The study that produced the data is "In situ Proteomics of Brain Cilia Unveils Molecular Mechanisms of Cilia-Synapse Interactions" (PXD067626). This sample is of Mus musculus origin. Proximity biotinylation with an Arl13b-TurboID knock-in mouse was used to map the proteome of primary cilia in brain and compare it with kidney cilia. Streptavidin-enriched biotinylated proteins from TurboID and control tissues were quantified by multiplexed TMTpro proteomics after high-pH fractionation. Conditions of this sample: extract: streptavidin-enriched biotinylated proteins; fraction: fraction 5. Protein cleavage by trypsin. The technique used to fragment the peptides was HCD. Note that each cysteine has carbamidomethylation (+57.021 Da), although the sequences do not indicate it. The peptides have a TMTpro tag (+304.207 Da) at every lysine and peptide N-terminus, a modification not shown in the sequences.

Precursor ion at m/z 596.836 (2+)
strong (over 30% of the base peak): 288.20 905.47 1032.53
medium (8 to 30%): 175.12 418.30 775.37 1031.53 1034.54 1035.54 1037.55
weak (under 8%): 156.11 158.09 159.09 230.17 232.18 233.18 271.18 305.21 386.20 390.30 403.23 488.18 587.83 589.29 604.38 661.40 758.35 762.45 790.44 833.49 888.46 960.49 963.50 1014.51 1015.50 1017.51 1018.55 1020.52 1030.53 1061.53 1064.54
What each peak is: 175.12 [y1 +R] | 288.20 [y2 +L] | 403.23 [y3 +D] | 589.29 [y5 +GE] | 775.37 [y6 +W] | 418.30 [b1 +I] | 604.38 [b2 +W] | 661.40 [b3 +G] | 790.44 [b4 +E] | 905.47 [b5 +D] | 1018.55 [b6 +L] | 158.09 [y1-NH3] | 271.18 [y2-NH3] | 386.20 [y3-NH3] | 758.35 [y6-NH3] | 390.30 [a1] | 762.45 [a4] | 587.83 [parent-H2O++] | 488.18 [internal WGED] | 159.09 [immonium W] | 305.21 [tag ion]
Shortlist: {"IWGEDLR": "99%"}
Modified residues: only the fixed ones; Formula: C48[13C]7H86N12[15N]2O15; Monoisotopic mass: 1191.6573 Da; Explained intensity: 67%; Backbone bonds with an ion: 6 of 6; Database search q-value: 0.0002; Order taken from the database: none